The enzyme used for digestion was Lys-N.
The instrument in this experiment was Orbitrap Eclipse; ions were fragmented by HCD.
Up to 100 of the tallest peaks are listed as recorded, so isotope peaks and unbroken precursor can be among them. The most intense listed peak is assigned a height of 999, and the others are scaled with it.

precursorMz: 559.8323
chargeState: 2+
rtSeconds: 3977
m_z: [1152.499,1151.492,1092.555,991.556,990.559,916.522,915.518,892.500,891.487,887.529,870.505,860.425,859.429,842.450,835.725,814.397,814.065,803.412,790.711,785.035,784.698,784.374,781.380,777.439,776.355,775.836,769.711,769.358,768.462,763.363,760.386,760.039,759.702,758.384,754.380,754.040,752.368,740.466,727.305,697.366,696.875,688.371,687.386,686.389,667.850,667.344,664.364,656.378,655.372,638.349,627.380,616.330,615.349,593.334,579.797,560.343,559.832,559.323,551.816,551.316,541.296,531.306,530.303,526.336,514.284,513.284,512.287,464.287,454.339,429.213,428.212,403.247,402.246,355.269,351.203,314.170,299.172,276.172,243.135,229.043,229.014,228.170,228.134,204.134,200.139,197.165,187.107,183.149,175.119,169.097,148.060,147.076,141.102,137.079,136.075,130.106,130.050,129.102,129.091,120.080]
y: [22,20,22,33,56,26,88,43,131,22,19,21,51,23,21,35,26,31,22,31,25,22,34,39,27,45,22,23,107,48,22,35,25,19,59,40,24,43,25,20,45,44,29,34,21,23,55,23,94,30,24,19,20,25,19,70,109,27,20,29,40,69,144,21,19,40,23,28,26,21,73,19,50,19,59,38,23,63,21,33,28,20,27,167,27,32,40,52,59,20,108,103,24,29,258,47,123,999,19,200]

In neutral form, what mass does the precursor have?
It is 1117.650 Da, since (m/z − 1.00728) × 2 gives that value.

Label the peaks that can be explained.
120.080 [imm F], 187.107 [y2-NH3], 204.134 [y2], 228.170 [b2], 299.172 [internal-NLA], 314.170 [internal-LAE], 351.203 [y3], 428.212 [internal-NLAE], 429.213 [internal-NLAE M+1], 464.287 [y4], 526.336 [b5], 551.316 [prec-NH3 2+], 551.816 [prec-NH3 2+ M+1], 559.832 [prec 2+], 593.334 [y5], 627.380 [a6], 638.349 [b6-NH3], 655.372 [b6], 656.378 [b6 M+1], 664.364 [y6], 740.466 [a7], 768.462 [b7], 777.439 [y7], 887.529 [a8], 891.487 [y8], 915.518 [b8], 916.522 [b8 M+1], 990.559 [y9], 991.556 [y9 M+1]

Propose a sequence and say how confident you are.
1. KVNLAELFKG - near certain, 99%
Likely co-fragmented peptide: KLLVGSEDYGRDLTGVQNLR (4+), giving 175.119 [y1], 355.269 [b3], 402.246 [y3], 454.339 [b4], 530.303 [y4], 686.389 [y6]